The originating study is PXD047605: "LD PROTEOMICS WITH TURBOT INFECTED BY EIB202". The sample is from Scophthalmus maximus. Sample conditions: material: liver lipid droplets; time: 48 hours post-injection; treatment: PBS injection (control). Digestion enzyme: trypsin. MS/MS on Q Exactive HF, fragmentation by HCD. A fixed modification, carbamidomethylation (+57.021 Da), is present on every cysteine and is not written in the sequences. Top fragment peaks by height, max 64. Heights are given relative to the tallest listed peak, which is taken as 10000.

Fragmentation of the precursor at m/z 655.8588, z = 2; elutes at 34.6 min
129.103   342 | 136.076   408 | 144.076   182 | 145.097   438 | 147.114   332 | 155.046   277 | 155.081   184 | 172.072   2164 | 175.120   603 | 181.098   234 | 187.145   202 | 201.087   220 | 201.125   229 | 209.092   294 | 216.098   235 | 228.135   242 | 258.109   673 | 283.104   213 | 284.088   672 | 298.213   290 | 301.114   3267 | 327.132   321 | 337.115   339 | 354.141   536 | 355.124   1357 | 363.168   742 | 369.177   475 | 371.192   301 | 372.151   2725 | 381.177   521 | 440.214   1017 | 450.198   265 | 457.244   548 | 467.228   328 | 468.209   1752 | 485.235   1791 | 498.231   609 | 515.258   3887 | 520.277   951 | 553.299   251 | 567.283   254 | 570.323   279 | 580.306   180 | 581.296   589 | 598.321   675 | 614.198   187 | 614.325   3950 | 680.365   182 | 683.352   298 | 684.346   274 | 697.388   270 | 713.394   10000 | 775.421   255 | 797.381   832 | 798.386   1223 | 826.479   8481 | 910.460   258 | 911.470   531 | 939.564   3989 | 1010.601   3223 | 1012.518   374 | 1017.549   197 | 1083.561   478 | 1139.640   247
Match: NGEALIVVPNER
Conf.: 0.99
Elemental formula: C56H95N17O19 | Matched intensity: 81% | Bond coverage: 8 of 11 | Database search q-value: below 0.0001 | Protein: 15-hydroxyprostaglandin dehydrogenase [NAD(+)] (zgc:56585, A0A2U9B7U9) | Location: 237-248 | Species: Scophthalmus maximus | Order not shown by the fragments: N1-G2, P9-E11
Peak labels:
713.394,y6
826.479,y7
939.564,y8
614.325,y5
515.258,y4
301.114,b3
1010.601,y9
372.151,b4
172.072,b2
485.235,b5
468.209,b5-NH3
355.124,b4-NH3
440.214,internal-VPNE
598.321,b6
258.109,internal-GEA
284.088,b3-NH3
498.231,y4-NH3
175.120,y1
581.296,b6-NH3
354.141,b4-H2O
467.228,b5-H2O
371.192,internal-GEAL
298.213,internal-ALI
570.323,y10(2+)
155.046,b2-NH3
697.388,b7
1139.640,y10
201.087,internal-EA
283.104,b3-H2O
144.076,a2
680.365,b7-NH3
580.306,b6-H2O